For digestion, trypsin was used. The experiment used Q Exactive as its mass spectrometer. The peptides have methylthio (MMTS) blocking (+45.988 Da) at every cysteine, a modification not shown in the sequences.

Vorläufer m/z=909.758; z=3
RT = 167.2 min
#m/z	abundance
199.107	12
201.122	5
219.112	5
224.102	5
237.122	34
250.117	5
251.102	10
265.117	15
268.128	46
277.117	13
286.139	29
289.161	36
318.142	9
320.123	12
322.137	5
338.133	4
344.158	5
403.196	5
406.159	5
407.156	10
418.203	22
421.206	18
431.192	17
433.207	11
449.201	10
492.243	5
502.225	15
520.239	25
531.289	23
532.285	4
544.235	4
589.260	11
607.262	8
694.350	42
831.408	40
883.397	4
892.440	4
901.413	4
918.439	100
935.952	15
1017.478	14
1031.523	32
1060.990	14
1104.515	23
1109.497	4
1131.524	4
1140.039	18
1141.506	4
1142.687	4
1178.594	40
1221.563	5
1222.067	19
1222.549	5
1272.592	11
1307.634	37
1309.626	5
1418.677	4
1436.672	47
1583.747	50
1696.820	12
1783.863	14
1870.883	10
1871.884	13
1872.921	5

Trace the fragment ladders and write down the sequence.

The uncharged mass of the precursor at m/z 909.758 (3+) is 2726.252 Da.

We read the y series from the C-terminus, starting from water plus a proton (19.018):
y2 289.161: +270.143 = maybe N + R; order not shown
y3 418.203: +129.042 = E
y4 531.289: +113.086 = L/I
y5 694.350: +163.061 = Y
y6 831.408: +137.058 = H
y7 918.439: +87.031 = S
y8 1031.523: +113.084 = L/I
y9 1178.594: +147.071 = F
y10 1307.634: +129.040 = E
y11 1436.672: +129.038 = E
y12 1583.747: +147.075 = F
y13 1696.820: +113.073 = L/I
y14 1783.863: +87.043 = S
y15 1870.883: +87.020 = S
Step from the final y ion to the whole peptide (MH+): 856.38 = an unread stretch

The b ions, taken from the N-terminus, build up from a proton (1.007):
b? 286.139: +285.132 = maybe E + R, or V + W; order not shown
b? 449.201: +163.062 = Y
b? 520.239: +71.038 = A

Joining the ladders at b 520.239 and y 1870.883: 337.14 = an unread stretch

Sequence with mass gaps: [285.132 Da]YA[337.14 Da]SSLFEEFLSHYLE[270.143 Da]. Leu and Ile weigh the same, so both are written L.

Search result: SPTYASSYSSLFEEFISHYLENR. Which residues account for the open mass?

SPT accounts for the 285.132 gap (calc. 285.132).
SSY accounts for the 337.14 gap (calc. 337.127).
NR accounts for the 270.143 gap (calc. 270.144).
Calculated mass 2726.250 Da; observed 2726.252 Da.

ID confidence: 99%
Ion assignments: 199.107 -> internal PT | 201.122 -> internal SL | 237.122 -> internal TY-CO | 251.102 -> internal SY | 265.117 -> internal TY | 268.128 -> b3-H2O | 277.117 -> internal FE | 286.139 -> b3 | 289.161 -> y2 | 320.123 -> internal SSY-H2O | 322.137 -> internal YAS | 338.133 -> internal SSY | 406.159 -> internal FEE | 418.203 -> y3 | 421.206 -> a4 | 431.192 -> b4-H2O | 433.207 -> internal PTYA | 449.201 -> b4 | 492.243 -> a5 | 502.225 -> b5-H2O | 520.239 -> b5 | 531.289 -> y4 | 589.260 -> b6-H2O | 694.350 -> y5 | 831.408 -> y6 | 892.440 -> y14^2 | 901.413 -> y7-NH3 | 918.439 -> y7 | 935.952 -> y15^2 | 1031.523 -> y8 | 1060.990 -> y17^2 | 1104.515 -> y18^2 | 1131.524 -> y19-NH3^2 | 1140.039 -> y19^2 | 1178.594 -> y9 | 1221.563 -> y20^2 | 1307.634 -> y10 | 1418.677 -> y11-H2O | 1436.672 -> y11 | 1583.747 -> y12 | 1696.820 -> y13 | 1783.863 -> y14 | 1870.883 -> y15 | 1871.884 -> y15 M+1